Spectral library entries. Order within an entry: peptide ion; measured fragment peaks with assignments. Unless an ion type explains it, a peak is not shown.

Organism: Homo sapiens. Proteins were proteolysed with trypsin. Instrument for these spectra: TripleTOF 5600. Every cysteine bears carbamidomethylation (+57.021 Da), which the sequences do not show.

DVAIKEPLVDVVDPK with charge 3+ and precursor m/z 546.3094
86.096 79 immonium L/I
129.102 159 y(1)-H2O
187.107 917 a(2)
211.145 56 PL internal
215.100 470 b(2)
226.155 84 y(2)-H2O
244.167 999 y(2)
286.141 221 b(3)
314.169 58 VDV internal
359.191 88 y(3)
371.226 67 a(4)
399.225 106 b(4)
425.237 58 b(8)-NH3++
458.263 189 y(4)
468.284 121 IKEP internal
539.320 87 y(5)-H2O
557.324 163 y(5)
619.853 68 y(11)++
656.369 158 b(6)
672.355 756 y(6)
711.915 321 y(13)++
753.408 133 b(7)
771.435 222 y(7)
866.489 434 b(8)
1080.587 102 b(10)
1110.591 68 y(10)
1179.682 117 b(11)
Reliability: 0.99

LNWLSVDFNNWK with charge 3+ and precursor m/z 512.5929
86.095 85 immonium L/I
120.079 185 immonium F
187.106 78 SV internal
228.133 198 b(2)
272.175 97 WL-CO internal
273.133 110 NW-CO internal
300.171 54 WL internal
301.132 82 NW internal
333.193 165 y(2)
354.678 51 y(5)++
369.193 136 WLS-H2O internal
387.203 55 WLS internal
397.194 66 b(3)-NH3
414.213 481 b(3)
447.238 149 y(3)
491.190 65 DFNN internal
527.298 147 b(4)
544.259 95 y(4)-NH3
561.276 555 y(4)
586.333 51 a(5)
596.329 165 b(5)-H2O
597.308 118 b(5)-NH3
614.321 82 b(5)
708.345 591 y(5)
806.340 55 y(6)-NH3
823.380 999 y(6)
922.452 69 y(7)
1009.471 91 y(8)
Reliability: 0.99